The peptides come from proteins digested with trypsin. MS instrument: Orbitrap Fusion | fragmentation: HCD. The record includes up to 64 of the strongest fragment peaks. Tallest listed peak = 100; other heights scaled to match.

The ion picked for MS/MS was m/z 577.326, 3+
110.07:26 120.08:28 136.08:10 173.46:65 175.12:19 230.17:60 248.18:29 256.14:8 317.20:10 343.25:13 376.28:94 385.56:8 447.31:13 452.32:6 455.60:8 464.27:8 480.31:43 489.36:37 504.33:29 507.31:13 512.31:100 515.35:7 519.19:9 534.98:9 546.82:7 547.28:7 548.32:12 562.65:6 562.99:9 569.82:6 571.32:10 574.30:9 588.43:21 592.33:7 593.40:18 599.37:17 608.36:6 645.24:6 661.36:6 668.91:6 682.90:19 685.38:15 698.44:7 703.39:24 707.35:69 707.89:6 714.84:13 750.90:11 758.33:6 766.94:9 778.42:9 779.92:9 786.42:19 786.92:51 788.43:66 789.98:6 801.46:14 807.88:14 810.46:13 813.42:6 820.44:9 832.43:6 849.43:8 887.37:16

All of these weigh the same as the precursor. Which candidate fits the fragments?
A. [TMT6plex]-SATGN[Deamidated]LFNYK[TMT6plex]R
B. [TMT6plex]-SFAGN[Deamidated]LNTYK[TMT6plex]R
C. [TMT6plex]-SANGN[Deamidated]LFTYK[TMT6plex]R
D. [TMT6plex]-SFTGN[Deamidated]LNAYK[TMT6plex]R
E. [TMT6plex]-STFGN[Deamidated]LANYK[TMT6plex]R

B

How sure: 98%
Peak labels:
175.12 y1
512.31 y6++
569.82 y7++
317.20 b1
464.27 b2
592.33 b4
707.35 b5
820.44 b6
778.42 b10++
515.35 y2-NH3
507.31 a3
571.32 precursor-H2O+++
120.08 imm F
136.08 imm Y
230.17 whole tag